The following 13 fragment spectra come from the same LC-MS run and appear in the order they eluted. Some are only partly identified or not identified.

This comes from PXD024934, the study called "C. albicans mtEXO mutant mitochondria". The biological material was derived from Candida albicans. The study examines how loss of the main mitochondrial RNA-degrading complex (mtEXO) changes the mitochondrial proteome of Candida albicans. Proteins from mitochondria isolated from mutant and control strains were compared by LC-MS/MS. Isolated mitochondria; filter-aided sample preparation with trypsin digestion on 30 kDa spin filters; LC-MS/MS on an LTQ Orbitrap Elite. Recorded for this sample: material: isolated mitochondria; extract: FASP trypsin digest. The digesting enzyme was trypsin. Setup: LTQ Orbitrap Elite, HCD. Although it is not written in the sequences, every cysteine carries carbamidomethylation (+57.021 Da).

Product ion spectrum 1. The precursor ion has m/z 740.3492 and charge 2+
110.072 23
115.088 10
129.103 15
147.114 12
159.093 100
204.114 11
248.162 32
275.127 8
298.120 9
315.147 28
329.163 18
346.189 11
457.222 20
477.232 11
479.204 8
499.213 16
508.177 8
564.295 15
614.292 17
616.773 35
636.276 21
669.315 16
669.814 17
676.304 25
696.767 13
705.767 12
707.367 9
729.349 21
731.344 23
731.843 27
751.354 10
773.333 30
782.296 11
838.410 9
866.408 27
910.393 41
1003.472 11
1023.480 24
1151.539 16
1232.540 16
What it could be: unidentified

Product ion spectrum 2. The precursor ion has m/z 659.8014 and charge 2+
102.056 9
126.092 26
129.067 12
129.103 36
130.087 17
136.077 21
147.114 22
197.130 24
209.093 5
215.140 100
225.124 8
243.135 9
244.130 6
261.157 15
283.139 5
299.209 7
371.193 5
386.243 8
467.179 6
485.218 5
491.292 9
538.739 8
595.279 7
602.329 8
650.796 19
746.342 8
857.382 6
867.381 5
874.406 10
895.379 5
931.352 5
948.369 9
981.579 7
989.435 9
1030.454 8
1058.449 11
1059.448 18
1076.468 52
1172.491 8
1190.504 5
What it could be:
  EISDQAQTYNK with a sodium ion in place of a proton (+21.982 Da) (unlocalised) | good
Protein's organism: Candida albicans
Fragment ions:
215.140	a2
1076.468	y9
129.103	y1-H2O
147.114	y1
136.077	Imm-Y
650.796	prec-H2O++
1059.448	y9-NH3
130.087	y1-NH3
261.157	y2
1058.449	b9
989.435	y8
243.135	b2
102.056	a1
1030.454	a9
1172.491	b10
538.739	y9++
225.124	b2-H2O
595.279	y10++
467.179	b4
244.130	y2-NH3
867.381	a8
895.379	b8

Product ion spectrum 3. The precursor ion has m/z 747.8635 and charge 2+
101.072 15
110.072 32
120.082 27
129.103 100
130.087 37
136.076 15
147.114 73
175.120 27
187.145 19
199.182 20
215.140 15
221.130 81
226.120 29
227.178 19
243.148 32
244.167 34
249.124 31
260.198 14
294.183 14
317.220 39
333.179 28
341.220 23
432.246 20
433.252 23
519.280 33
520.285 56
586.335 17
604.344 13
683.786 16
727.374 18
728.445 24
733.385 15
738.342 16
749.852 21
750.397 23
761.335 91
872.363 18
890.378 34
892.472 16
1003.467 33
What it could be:
  TFNKLEPESDGEK selected as M+1 | firm
Chemical formula: C64H100N16O25
Backbone bonds with an ion: 6 of 12
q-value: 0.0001
Protein's organism: Candida albicans
Fragment ions:
129.103	y1-H2O
761.335	y7
221.130	a2
147.114	y1
130.087	y1-NH3
890.378	y8
1003.467	y9
243.148	internal NK
249.124	b2
333.179	y3
120.082	Imm-F
872.363	y8-H2O
586.335	b5-H2O
733.385	b6
604.344	b5

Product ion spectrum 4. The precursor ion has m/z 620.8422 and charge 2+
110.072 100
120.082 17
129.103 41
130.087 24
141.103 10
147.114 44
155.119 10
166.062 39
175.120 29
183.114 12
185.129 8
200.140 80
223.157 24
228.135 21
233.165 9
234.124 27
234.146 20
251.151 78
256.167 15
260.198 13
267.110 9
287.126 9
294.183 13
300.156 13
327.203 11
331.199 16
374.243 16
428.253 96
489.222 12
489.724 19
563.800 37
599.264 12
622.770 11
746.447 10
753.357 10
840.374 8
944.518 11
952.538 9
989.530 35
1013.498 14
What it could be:
  LHNETSAINLK selected as M+1 | firm
Chemical formula: C53H90N16O18
Backbone bonds with an ion: 7 of 10
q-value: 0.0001
Protein's organism: Candida albicans
Fragment ions:
110.072	Imm-H
251.151	b2
147.114	y1
129.103	y1-H2O
563.800	y10++
989.530	y9
223.157	a2
130.087	y1-NH3
374.243	y3
260.198	y2
753.357	b7
746.447	y7

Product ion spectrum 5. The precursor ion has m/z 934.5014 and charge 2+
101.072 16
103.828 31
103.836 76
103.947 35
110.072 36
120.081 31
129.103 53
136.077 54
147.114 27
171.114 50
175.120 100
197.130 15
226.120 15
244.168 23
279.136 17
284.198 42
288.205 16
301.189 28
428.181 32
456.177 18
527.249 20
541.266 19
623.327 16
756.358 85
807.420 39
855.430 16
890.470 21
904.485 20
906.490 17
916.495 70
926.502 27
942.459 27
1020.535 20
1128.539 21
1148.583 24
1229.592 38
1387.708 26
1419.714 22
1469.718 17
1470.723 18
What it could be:
  VAILGTYQNVSTGSNITK selected as M+2 | fair
  VAILGTYQ(deam)NVSTGSNITK selected as M+1 | speculative
Fragment ions, taking the likeliest candidate:
136.077	Imm-Y
129.103	y1-H2O
171.114	b2
284.198	b3
807.420	y8
147.114	y1
1148.583	y11
1020.535	y10
1470.723	y14 M+1
906.490	y9
1469.718	y14
101.072	Imm-Q

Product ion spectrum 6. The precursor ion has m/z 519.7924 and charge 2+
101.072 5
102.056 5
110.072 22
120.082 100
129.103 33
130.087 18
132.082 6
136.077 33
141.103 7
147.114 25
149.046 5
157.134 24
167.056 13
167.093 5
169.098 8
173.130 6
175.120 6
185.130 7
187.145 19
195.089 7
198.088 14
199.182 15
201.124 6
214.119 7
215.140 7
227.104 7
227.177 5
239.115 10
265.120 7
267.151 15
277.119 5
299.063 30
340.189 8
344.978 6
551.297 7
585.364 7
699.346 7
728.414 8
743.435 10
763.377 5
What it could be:
  FFSAPELVK selected as M+1 | fair
Fragment ions:
120.082	Imm-F
129.103	y1-H2O
147.114	y1
130.087	y1-NH3
267.151	a2
743.435	y7
340.189	internal PEL
585.364	y5
102.056	Imm-E

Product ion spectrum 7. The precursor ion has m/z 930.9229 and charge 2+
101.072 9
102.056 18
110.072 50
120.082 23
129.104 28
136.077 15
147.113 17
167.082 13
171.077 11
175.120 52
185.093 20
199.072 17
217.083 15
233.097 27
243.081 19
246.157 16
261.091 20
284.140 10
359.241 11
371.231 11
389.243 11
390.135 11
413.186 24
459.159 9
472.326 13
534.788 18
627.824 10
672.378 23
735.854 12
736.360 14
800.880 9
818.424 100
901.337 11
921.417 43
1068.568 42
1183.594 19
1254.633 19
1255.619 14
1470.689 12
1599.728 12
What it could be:
  EMESEADHIGCELLAR selected as M+1 | firm
Chemical formula: C75H122N22O29S2
Backbone bonds with an ion: 10 of 15
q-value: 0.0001
Protein's organism: Candida albicans
Fragment ions:
818.424	y7
175.120	y1
110.072	Imm-H
921.417	prec-H2O++
1068.568	y9
233.097	a2
261.091	b2
243.081	b2-H2O
1183.594	y10
1254.633	y11
534.788	y9++
102.056	a1
199.072	internal ES-H2O
246.157	y2
217.083	internal ES
736.360	y13++ M+1
472.326	y4
735.854	y13++
359.241	y3
390.135	b3
627.824	y11++
459.159	b4-H2O

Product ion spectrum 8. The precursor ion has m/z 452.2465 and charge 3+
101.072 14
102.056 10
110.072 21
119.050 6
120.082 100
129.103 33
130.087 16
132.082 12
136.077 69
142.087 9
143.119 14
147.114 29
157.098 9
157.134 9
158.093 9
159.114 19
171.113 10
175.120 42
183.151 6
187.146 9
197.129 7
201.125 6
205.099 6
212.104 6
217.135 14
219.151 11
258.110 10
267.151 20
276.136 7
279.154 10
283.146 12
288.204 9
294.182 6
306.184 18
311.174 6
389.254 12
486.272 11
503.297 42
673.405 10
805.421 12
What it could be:
  YFQELGINTIR selected as M+1 | firm
Chemical formula: C62H96N16O18
Backbone bonds with an ion: 5 of 10
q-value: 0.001
Protein's organism: Candida albicans
Fragment ions:
120.082	Imm-F
136.077	Imm-Y
503.297	y4
175.120	y1
101.072	Imm-Q
143.119	internal LG-CO
389.254	y3
283.146	a2
486.272	y4-NH3
102.056	Imm-E
673.405	y6
258.110	internal QE
171.113	internal LG
158.093	y1-NH3
288.204	y2
276.136	internal FQ

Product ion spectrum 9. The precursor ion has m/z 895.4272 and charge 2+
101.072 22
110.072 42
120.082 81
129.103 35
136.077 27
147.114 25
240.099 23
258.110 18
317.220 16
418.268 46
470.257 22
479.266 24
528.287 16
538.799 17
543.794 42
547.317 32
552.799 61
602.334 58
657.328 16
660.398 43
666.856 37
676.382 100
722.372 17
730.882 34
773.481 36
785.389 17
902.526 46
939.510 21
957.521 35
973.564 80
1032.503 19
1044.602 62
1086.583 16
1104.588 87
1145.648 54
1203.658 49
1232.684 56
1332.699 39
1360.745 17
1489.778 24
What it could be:
  ESEHDDEFIQTLIGR selected as M+1 | tentative
Fragment ions:
120.082	Imm-F
110.072	Imm-H
101.072	Imm-Q
538.799	y9++
722.372	y12++

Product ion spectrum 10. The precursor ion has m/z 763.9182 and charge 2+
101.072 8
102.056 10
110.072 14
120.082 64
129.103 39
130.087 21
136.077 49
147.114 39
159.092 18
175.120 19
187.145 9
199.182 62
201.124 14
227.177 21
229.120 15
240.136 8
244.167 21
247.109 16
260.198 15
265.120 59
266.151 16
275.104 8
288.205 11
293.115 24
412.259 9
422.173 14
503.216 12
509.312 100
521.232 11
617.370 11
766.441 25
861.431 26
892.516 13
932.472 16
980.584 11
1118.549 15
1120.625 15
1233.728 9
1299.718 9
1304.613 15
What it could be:
  EYLDIEKDLFIK selected as M+1 | firm
Chemical formula: C72H112N14O22
Backbone bonds with an ion: 6 of 11
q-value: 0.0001
Protein's organism: Candida albicans
Fragment ions:
120.082	Imm-F
265.120	a2
136.077	Imm-Y
129.103	y1-H2O
147.114	y1
293.115	b2
130.087	y1-NH3
229.120	internal LD
260.198	y2
1120.625	y9
201.124	internal LD-CO
892.516	y7
503.216	b4-H2O
617.370	y10++
521.232	b4
102.056	a1
1233.728	y10
275.104	b2-H2O

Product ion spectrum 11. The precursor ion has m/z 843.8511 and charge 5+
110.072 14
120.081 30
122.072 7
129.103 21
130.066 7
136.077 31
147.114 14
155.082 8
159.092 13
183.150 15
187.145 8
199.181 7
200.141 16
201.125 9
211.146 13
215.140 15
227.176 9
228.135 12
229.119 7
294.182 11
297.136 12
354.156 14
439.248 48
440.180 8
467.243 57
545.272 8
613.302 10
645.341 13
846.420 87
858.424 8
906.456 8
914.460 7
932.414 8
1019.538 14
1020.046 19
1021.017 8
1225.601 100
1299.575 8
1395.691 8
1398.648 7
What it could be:
  LPGISETAHIFAGVDVTKEPIPILPTVHYN(deam)MGGIPTNWK selected as M+1 | tentative
  LPGISETAHIFAGVDVTKEPIPILPTVHYNMGGIPTNWK selected as M+2 | speculative
Fragment ions, taking the likeliest candidate:
136.077	Imm-Y
120.081	Imm-F
129.103	y1-H2O
1020.046	y18++
183.150	a2
147.114	y1
110.072	Imm-H
159.092	Imm-W
645.341	y5
211.146	b2
228.135	internal AGV
906.456	b9
858.424	y15++

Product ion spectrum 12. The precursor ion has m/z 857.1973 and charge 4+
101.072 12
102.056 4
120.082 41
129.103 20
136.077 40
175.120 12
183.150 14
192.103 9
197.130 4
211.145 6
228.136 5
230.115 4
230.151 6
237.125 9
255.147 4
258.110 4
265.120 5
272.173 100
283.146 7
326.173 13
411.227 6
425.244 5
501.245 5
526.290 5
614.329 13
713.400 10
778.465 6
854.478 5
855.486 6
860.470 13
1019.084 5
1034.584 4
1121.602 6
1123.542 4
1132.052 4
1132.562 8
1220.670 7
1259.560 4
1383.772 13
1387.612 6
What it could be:
  YTQEEFDKFAQPIDVTKPIEAIFVLNDPR selected as M+2 | good
Chemical formula: C158H239N37O48
Backbone bonds with an ion: 10 of 28
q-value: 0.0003
Protein's organism: Candida albicans
Fragment ions:
272.173	y2
120.082	Imm-F
136.077	Imm-Y
183.150	internal PI-CO
860.470	y7
1383.772	y12
326.173	internal PID
614.329	y5
175.120	y1
101.072	Imm-Q
713.400	y6
237.125	a2
411.227	internal PIEA
230.151	internal TK
1387.612	b11
211.145	internal PI
1019.084	y18++
265.120	b2
228.136	internal LN
501.245	y4
425.244	internal PIDV
526.290	internal PIDVT
1259.560	b10
258.110	internal QE
102.056	Imm-E
230.115	internal TQ
255.147	y2-NH3

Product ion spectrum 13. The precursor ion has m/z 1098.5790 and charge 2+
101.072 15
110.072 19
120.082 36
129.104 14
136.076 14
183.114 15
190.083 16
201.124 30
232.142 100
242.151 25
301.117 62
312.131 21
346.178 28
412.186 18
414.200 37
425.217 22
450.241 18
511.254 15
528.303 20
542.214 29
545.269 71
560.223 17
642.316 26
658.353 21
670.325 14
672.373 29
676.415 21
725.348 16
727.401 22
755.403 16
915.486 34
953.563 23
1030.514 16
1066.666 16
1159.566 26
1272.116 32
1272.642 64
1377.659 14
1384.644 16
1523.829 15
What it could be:
  EVDDTIDNNIILLAQHIMK selected as M+1 | tentative
  EVDDTIDN(deam)NIILLAQHIMK | speculative
  EVDDTIDNN(deam)IILLAQHIMK | speculative
Fragment ions, taking the likeliest candidate:
201.124	a2
542.214	b5-H2O
953.563	y8
727.401	y6
528.303	y4
110.072	Imm-H
560.223	b5
101.072	Imm-Q
129.104	y1-H2O